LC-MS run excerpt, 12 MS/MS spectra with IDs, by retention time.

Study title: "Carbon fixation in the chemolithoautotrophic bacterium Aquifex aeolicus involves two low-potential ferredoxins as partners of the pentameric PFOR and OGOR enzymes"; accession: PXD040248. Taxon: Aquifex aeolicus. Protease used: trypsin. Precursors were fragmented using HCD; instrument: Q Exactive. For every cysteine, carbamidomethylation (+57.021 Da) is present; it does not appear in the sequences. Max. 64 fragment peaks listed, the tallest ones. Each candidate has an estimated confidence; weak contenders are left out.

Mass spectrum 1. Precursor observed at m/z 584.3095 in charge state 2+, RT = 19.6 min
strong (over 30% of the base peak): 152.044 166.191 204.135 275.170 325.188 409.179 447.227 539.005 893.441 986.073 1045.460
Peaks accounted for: y2 +GK = 204.14; y3 +A = 275.17; b5²⁺ = 325.19; b7 +ED = 893.44; b7²⁺ = 447.23
Proposed sequence: RLHIEEDAGK (90%)
PTMs: none; Formula: C49H82N16O17; Monoisotopic mass: 1166.6044 Da; Backbone bonds with an ion: 3 of 9

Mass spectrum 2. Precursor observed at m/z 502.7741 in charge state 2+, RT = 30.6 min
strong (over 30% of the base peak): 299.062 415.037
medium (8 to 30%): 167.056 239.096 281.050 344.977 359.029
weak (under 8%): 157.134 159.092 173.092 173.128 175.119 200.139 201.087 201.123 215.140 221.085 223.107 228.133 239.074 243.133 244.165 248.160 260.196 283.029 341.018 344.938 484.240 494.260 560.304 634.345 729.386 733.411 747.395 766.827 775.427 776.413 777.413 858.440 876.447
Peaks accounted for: y2 +TK = 248.16; y6 = 747.40; y7 +E = 876.45; b7 = 858.44; y6-H2O = 729.39; prec-NH3²⁺ = 494.26; W immonium = 159.09
Proposed sequence: KEEALWTK (90%)
PTMs: none; Formula: C46H73N11O14; Monoisotopic mass: 1003.5338 Da; Backbone bonds with an ion: 4 of 7

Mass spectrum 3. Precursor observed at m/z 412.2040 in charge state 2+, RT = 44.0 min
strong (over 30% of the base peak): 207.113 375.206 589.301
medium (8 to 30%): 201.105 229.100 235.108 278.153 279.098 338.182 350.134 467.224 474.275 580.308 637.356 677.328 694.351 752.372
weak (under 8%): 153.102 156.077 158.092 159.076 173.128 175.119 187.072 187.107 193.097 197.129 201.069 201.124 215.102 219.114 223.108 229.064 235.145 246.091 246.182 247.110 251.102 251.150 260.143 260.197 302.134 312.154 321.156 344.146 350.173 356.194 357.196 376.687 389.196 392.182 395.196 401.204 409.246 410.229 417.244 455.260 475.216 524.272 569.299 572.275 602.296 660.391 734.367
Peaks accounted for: y2 +MK = 278.15; y3 +P = 375.21; y4 +V = 474.28; y5 +D = 589.30; y6 +Y = 752.37; y6²⁺ = 376.69; b2 +AY = 235.11; b3 +D = 350.13; y2-H2O = 260.14; y3-H2O = 357.20; y5-NH3 = 572.28; a2 = 207.11; internal-DV-CO = 187.11; internal-VP = 197.13; internal-PM-CO = 201.11; internal-DV = 215.10; internal-PM = 229.10; internal-YD-CO = 251.10; internal-YD = 279.10; internal-DVP = 312.15; internal-YDVP = 475.22
Proposed sequence: AYDVPMK (99%)
PTMs: none; Formula: C37H58N8O11S; Monoisotopic mass: 822.3946 Da; Backbone bonds with an ion: 5 of 6

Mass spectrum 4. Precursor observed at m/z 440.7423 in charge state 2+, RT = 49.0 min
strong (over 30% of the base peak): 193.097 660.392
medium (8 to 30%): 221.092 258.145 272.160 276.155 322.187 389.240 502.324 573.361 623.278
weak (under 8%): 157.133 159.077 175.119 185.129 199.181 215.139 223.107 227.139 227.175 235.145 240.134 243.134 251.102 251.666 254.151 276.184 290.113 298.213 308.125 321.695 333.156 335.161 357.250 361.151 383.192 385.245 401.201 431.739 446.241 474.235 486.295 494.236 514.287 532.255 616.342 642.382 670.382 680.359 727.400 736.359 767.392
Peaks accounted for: y2 +EK = 276.16; y3 +I = 389.24; y4 +I = 502.32; y4²⁺ = 251.67; y5 +A = 573.36; y6 +S = 660.39; b2 +GY = 221.09; b3 +S = 308.13; y2-H2O = 258.15; y6-H2O = 642.38; y6-H2O²⁺ = 321.70; y6-NH3²⁺ = 322.19; b3-H2O = 290.11; b4-H2O = 361.15; b5-H2O = 474.24; a2 = 193.10; prec-H2O²⁺ = 431.74; internal-AI-CO = 157.13; internal-SA = 159.08; internal-AI = 185.13; internal-II-CO = 199.18; internal-IE-CO = 215.14; internal-YS-CO = 223.11; internal-II = 227.18; internal-IE = 243.13; internal-YS = 251.10; internal-SAI-H2O = 254.15; internal-SAI = 272.16; internal-AII = 298.21; internal-SAII = 385.25
Proposed sequence: GYSAIIEK (99%)
PTMs: none; Formula: C40H65N9O13; Monoisotopic mass: 879.4702 Da; Backbone bonds with an ion: 5 of 7

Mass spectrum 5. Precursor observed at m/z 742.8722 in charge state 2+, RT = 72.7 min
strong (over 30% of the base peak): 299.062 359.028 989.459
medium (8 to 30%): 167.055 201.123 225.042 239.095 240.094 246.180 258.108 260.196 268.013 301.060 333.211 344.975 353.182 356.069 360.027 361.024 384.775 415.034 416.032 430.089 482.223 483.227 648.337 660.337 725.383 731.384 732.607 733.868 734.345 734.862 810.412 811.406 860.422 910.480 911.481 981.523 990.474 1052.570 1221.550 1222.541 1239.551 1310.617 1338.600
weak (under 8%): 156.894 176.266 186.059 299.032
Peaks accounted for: y2 +VK = 246.18; y3 +S = 333.21; b5 = 660.34; b6 +A = 731.38; b7 +E = 860.42; b8 +E = 989.46; b10 +YS = 1239.55; b11 +V = 1338.60; y11-H2O = 1310.62; b10-H2O = 1221.55; b10-NH3 = 1222.54; prec-H2O²⁺ = 733.87; prec-NH3²⁺ = 734.35
Proposed sequence: RENFIAEEYSVK (99%)
PTMs: none; Formula: C66H101N17O22; Monoisotopic mass: 1483.7307 Da; Backbone bonds with an ion: 7 of 11

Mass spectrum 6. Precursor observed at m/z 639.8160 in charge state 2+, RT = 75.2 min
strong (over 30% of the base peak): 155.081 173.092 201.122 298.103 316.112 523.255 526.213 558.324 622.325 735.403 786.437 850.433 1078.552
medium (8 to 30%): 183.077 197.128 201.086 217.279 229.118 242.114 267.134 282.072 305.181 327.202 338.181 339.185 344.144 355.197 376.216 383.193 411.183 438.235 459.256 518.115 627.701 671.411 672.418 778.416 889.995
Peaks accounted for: y3 +GTK = 305.18; y4 +A = 376.22; y5 +M[Oxidation] = 523.26; y6 +V = 622.33; y7 +I = 735.40; y8 +D = 850.43; y10 +DL = 1078.55; b2 +EA = 201.09; b3 +D = 316.11; y5-CH4SO = 459.26; y6-CH4SO = 558.32; y8-CH4SO = 786.44; b2-H2O = 183.08; b3-H2O = 298.10; b4-H2O = 411.18; b5-H2O = 526.21; a2 = 173.09; internal-DL-CO = 201.12; internal-DL = 229.12; internal-DLD = 344.14
Proposed sequence: EADLDIVM[Oxidation]AGTK (99%)
PTMs: oxidation on M8; Formula: C53H91N13O21S; Monoisotopic mass: 1277.6173 Da; Backbone bonds with an ion: 8 of 11

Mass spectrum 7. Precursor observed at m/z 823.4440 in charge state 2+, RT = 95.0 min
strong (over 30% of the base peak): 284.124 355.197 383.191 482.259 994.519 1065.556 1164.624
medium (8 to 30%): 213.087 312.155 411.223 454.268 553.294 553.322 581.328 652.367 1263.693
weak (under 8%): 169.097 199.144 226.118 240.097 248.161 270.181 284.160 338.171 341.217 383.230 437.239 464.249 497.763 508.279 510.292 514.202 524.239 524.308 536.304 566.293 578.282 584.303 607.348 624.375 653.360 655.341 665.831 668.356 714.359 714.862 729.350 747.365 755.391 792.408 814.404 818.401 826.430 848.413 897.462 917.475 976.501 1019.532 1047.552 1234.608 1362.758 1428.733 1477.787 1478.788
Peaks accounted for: y2 +TK = 248.16; y3 +Y = 411.22; y4 +L = 524.31; y6 +GS = 668.36; y7 +S = 755.39; y8 +A = 826.43; y9 +A = 897.46; y10 +P = 994.52; y10²⁺ = 497.76; y11 +A = 1065.56; y12 +V = 1164.62; y13 +V = 1263.69; y14 +V = 1362.76; y15 +D = 1477.79; b2 +AP = 169.10; b3 +D = 284.12; b4 +V = 383.19; b5 +V = 482.26; b6 +V = 581.33; b7 +A = 652.37; y10-H2O = 976.50; y11-H2O = 1047.55; b5-H2O = 464.25; a4 = 355.20; a5 = 454.27; a7 = 624.38; internal-VV = 199.14; internal-PD = 213.09; internal-VVA = 270.18; internal-PDV = 312.16; internal-PDVVV = 510.29; y15 M+1 = 1478.79
Proposed sequence: APDVVVAPAASGSLYTK (99%)
PTMs: none; Formula: C74H120N18O24; Monoisotopic mass: 1644.8723 Da; Backbone bonds with an ion: 13 of 16

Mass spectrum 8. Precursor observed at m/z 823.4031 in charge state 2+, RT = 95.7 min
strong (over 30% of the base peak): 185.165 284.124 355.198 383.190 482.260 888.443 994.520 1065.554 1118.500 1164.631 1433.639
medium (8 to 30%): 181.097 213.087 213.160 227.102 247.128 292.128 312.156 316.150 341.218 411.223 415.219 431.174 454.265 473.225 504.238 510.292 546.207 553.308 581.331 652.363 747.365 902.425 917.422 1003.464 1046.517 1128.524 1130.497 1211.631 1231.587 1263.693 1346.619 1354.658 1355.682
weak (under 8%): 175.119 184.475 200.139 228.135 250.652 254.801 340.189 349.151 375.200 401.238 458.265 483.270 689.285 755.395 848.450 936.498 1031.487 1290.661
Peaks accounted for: y1 +R = 175.12; y3 +AE = 375.20; y4 +E = 504.24; y8 = 888.44; y9 +D = 1003.46; y10 +D = 1118.50; y11 +L = 1231.59; y12 +D = 1346.62; y13 +S = 1433.64; b2 +VI = 213.16; b4 +SD = 415.22; b5-H2O = 510.29; a2 = 185.17; internal-ISD = 316.15
Proposed sequence: VISDLDDPSSLEAER (99%)
PTMs: none; Formula: C68H112N18O29; Monoisotopic mass: 1644.7843 Da; Backbone bonds with an ion: 9 of 14
Apparently also in the isolation window: APDVVVAPAASGSLYTK (2+), giving b3 = 284.12; b4 = 383.19; y3 = 411.22; b5 = 482.26; b6 = 581.33; b7 = 652.36; y7 = 755.40; y10 = 994.52; y11 = 1065.55; y12 = 1164.63; y13 = 1263.69

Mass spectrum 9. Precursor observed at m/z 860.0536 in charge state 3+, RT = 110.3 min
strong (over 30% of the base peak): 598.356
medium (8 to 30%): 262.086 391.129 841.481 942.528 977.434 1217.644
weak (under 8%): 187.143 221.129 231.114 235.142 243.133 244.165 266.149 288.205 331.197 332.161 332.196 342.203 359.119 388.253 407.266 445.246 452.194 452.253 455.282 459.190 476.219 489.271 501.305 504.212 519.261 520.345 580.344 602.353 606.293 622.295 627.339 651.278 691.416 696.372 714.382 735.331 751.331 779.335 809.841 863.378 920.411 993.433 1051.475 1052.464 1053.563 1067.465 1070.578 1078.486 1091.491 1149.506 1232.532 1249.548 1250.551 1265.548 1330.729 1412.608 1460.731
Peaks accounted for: y2 +PK = 244.17; y3 +S = 331.20; y5 +GM = 519.26; y6 +S = 606.29; y7 +E = 735.33; y9 +GQ = 920.41; y10 +G = 977.43; y11 +T = 1078.49; y13 +GN = 1249.55; y14 +Y = 1412.61; b9 = 1067.47; y9-NH3²⁺ = 452.19; y13-NH3 = 1232.53; b2-H2O = 231.11; b3-H2O = 332.16; b4-H2O = 445.25; b10-NH3 = 1149.51; a2 = 221.13; internal-DNE = 359.12; y13 M+1 = 1250.55
Proposed sequence: FTTIM[Oxidation]VDNEVYGNTGGQESGMSPK (99%)
PTMs: oxidation on M5; Formula: C108H168N28O41S2; Monoisotopic mass: 2577.1363 Da; Backbone bonds with an ion: 11 of 23

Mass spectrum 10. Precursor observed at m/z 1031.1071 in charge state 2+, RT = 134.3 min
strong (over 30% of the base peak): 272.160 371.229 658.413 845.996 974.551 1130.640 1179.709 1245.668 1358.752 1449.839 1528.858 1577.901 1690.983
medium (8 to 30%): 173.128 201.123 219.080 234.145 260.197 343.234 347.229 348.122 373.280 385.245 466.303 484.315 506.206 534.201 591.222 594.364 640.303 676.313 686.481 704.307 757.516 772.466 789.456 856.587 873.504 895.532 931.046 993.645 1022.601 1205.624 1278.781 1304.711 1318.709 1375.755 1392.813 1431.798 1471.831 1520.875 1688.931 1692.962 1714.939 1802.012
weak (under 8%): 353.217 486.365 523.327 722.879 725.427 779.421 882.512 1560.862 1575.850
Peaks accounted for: y2 +LK = 260.20; y3 +L = 373.28; y4 +I = 486.37; y6 +SL = 686.48; y7 +A = 757.52; y8 +V = 856.59; y9 +H = 993.65; y11 +GE = 1179.71; y12 +V = 1278.78; y13 +N = 1392.81; y14 +G = 1449.84; y14²⁺ = 725.43; y15 +A = 1520.88; y16 +G = 1577.90; y16²⁺ = 789.46; y17 +I = 1690.98; y17²⁺ = 846.00; y18²⁺ +V = 895.53; y19²⁺ +A = 931.05; b2 +TV = 201.12; b3 +A = 272.16; b4 +V = 371.23; b5 +I = 484.32; b10 = 882.51; b13 +GEH = 1205.62; b14 +V = 1304.71; b17 +ASL = 1575.85; b18 +I = 1688.93; b19 +L = 1802.01; y16-NH3 = 1560.86; b4-H2O = 353.22; b5-H2O = 466.30; b6-H2O = 523.33; b7-H2O = 594.36; b16-H2O²⁺ = 722.88; b17-H2O²⁺ = 779.42; a2 = 173.13; a4 = 343.23; prec-NH3²⁺ = 1022.60; internal-ASLI = 385.25
Proposed sequence: TVAVIGAGNVGEHVASLILLK (99%)
PTMs: none; Formula: C93H161N25O27; Monoisotopic mass: 2060.1994 Da; Backbone bonds with an ion: 16 of 20
Apparently also in the isolation window: AM[Oxidation]EWGILDGVTTNPTLISK (2+), giving b2 = 219.08; y2 = 234.15; y3 = 347.23; b3 = 348.12; b4 = 534.20; b5 = 591.22; y6 = 658.41; b6 = 704.31; y8 = 873.50; y9 = 974.55; y11 = 1130.64; y12 = 1245.67; y13 = 1358.75; y14 = 1471.83; y15 = 1528.86; y16 = 1714.94

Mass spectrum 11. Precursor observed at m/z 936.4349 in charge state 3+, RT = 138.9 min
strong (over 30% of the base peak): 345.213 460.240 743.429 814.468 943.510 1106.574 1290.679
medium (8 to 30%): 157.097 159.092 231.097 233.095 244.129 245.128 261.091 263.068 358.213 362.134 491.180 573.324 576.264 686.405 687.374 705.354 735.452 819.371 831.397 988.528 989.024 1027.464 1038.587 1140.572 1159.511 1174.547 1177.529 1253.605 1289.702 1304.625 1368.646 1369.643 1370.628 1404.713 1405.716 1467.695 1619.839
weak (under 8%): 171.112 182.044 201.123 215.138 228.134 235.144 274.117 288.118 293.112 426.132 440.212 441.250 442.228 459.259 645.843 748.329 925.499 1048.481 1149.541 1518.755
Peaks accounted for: y3 +PTK = 345.21; y4 +D = 460.24; y5 +I = 573.32; y6 +I = 686.41; y7 +G = 743.43; y8 +A = 814.47; y9 +E = 943.51; y10 +Y = 1106.57; y11 +M[Oxidation] = 1253.61; y12 +D = 1368.65; y13 +V = 1467.70; b2 +GV = 157.10; b3 +S = 244.13; b8 = 819.37; b11 +ATG = 1048.48; b12 +E = 1177.53; y4-H2O = 442.23; y9-H2O = 925.50; b12-H2O = 1159.51; internal-GI = 171.11; internal-DM[Oxidation] = 263.07; internal-SW = 274.12; internal-TGE = 288.12; internal-EY = 293.11; internal-DM[Oxidation]Y = 426.13; W immonium = 159.09; y12 M+1 = 1369.64
Proposed sequence: GVSWGFNAATGEYVDM[Oxidation]YEAGIIDPTK (99%)
PTMs: oxidation on M16; Formula: C126H183N29O42S; Monoisotopic mass: 2806.2796 Da; Backbone bonds with an ion: 16 of 25
Apparently also in the isolation window: METEINLPFITIDPNTNQPLHLQK (3+), giving b2 = 261.09; b3 = 362.13; b4 = 491.18; y6 = 735.45; y11 = 1289.70; y12 = 1404.71

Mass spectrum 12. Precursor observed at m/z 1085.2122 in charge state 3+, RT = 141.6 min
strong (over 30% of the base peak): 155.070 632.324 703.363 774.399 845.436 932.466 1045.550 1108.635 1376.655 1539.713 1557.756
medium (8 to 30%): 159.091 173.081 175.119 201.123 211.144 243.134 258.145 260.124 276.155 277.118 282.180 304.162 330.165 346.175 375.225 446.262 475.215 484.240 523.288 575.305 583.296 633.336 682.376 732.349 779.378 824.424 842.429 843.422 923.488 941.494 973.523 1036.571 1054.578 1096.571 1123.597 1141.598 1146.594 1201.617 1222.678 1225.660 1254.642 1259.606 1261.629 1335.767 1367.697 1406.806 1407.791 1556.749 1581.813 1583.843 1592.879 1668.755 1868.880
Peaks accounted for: y2 +EK = 276.16; y3 +V = 375.23; y4 +A = 446.26; y5 +E = 575.31; y6 +G = 632.32; y7 +A = 703.36; y8 +A = 774.40; y9 +A = 845.44; y10 +S = 932.47; y11 +L = 1045.55; y12 +T = 1146.59; y13 +D = 1261.63; y14 +D = 1376.66; y15 +Y = 1539.71; y16 +E = 1668.76; y18 +SL = 1868.88; b3 +SAT = 260.12; b9 = 842.43; b10 +V = 941.49; b11 +L = 1054.58; b12 +S = 1141.60; y2-H2O = 258.15; b9-H2O = 824.42; b10-H2O = 923.49; b11-H2O = 1036.57; b12-H2O = 1123.60; b13-H2O = 1254.64; internal-LS = 201.12; internal-PL = 211.14; internal-LE = 243.13; internal-PLA = 282.18; internal-SLE = 330.17; internal-PLASD = 484.24
Proposed sequence: SATPLASDVVLSMISLEYDDTLSAAAGEAVEK (90%)
PTMs: none; Formula: C140H229N33O53S; Monoisotopic mass: 3252.5959 Da; Backbone bonds with an ion: 21 of 31